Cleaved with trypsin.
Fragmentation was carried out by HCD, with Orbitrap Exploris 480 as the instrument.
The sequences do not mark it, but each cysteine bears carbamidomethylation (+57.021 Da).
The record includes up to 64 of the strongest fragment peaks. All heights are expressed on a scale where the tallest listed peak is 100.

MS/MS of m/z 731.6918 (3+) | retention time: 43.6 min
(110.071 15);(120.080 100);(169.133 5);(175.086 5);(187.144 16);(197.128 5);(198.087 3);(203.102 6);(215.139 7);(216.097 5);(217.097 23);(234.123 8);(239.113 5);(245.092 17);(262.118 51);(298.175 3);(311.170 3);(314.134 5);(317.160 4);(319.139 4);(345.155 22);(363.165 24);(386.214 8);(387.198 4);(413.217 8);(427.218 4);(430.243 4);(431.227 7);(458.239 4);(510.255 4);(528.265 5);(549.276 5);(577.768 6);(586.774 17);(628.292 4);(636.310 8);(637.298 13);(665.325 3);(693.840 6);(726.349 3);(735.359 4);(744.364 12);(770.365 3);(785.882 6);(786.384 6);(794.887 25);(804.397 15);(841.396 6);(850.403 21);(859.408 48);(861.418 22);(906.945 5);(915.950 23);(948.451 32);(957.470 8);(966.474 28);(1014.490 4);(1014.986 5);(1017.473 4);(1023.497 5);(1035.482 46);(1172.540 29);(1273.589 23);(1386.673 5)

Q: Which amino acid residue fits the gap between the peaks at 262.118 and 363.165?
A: The spacing of 101.047 matches threonine (T), whose residue mass is 101.048.

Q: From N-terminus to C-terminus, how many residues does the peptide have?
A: Its length is 21 residues.

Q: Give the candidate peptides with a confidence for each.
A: FNTIETTLTHSSGPASYGGPR
Match probability: 99%

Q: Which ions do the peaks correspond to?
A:
386.21 → y4+
549.28 → y5+
636.31 → y6+
804.40 → y8+
861.42 → y9+
948.45 → y10+
1035.48 → y11+
1172.54 → y12+
586.77 → y12++
1273.59 → y13+
637.30 → y13++
1386.67 → y14+
693.84 → y14++
744.36 → y15++
794.89 → y16++
859.41 → y17++
915.95 → y18++
966.47 → y19++
1023.50 → y20++
262.12 → b2+
363.17 → b3+
786.38 → y8-H2O+
1017.47 → y11-H2O+
577.77 → y12-H2O++
628.29 → y13-H2O++
785.88 → y16-H2O++
850.40 → y17-H2O++
906.95 → y18-H2O++
957.47 → y19-H2O++
1014.49 → y20-H2O++
1014.99 → y20-NH3++
245.09 → b2-NH3+
345.16 → b3-H2O+
458.24 → b4-H2O+
234.12 → a2+
187.14 → internal TI-CO
197.13 → internal TI-H2O
198.09 → internal NT-H2O
203.10 → internal TT
215.14 → internal TI
216.10 → internal NT
239.11 → internal TH
110.07 → imm H
120.08 → imm F

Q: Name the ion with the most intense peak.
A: The annotation at m/z 120.080 is imm F, which stands for the immonium ion of phenylalanine.